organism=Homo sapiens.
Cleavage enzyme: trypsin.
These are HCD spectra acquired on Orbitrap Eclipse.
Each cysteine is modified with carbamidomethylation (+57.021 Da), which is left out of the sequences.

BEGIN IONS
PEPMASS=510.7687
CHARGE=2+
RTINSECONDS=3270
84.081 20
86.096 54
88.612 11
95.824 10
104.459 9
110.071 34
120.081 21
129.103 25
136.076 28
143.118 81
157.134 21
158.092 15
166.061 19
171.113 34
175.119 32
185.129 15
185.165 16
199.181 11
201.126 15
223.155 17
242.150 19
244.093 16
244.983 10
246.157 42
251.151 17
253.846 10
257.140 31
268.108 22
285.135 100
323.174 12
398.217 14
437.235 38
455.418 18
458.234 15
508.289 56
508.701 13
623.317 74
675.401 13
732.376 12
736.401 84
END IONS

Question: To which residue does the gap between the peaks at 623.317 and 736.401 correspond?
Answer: A difference of 113.084 is observed; it matches leucine or isoleucine (L/I), residue mass 113.084.

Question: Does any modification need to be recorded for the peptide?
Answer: The answer is no.

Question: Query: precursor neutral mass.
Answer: 1019.523 Da, where the mass equals 2 times (m/z − 1.00728).

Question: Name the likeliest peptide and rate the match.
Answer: FHIDAYVR (confidence 99%)

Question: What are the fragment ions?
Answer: y1 (175.119) | y4 (508.289) | y5 (623.317) | y6 (736.401) | y7²⁺ (437.235) | b2 (285.135) | b3 (398.217) | y1-NH3 (158.092) | a2 (257.140) | int(HI-CO) (223.155) | int(HI) (251.151) | L/I immonium (86.096) | H immonium (110.071) | F immonium (120.081) | Y immonium (136.076)

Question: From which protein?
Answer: Telomere length regulation protein TEL2 homolog (TELO2, Q9Y4R8), residues 760 to 767.